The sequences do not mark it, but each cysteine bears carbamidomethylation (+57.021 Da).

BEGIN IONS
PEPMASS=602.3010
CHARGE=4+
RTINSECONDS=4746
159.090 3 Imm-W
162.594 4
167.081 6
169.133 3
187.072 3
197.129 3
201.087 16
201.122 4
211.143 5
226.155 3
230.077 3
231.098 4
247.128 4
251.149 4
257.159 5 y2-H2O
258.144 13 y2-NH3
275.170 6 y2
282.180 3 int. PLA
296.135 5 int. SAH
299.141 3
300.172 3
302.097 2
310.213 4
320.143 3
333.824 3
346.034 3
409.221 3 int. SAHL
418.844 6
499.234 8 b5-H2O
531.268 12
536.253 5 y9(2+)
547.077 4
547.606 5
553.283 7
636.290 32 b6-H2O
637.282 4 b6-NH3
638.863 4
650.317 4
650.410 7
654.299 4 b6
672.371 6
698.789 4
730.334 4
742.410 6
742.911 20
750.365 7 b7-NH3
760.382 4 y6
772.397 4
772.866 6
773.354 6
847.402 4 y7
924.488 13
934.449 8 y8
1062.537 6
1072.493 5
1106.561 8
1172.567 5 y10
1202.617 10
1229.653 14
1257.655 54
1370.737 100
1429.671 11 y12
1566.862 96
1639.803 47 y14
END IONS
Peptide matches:
1. QMVSAHLPLAWTHSSQLEDQK (0.90)
Elemental formula: C105H164N30O33S
Precursor error: -2.0 ppm
Explained intensity: 27%
Bond coverage: 9 of 20
Protein match: Dehydrogenase/reductase SDR family member 12-like (LOC113114722, A0A6P6QVM7)
Neutral mass: 2405.175 Da

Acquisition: The material is from Carassius carassius. Proteolysis was carried out with trypsin. Source instrument: Q Exactive.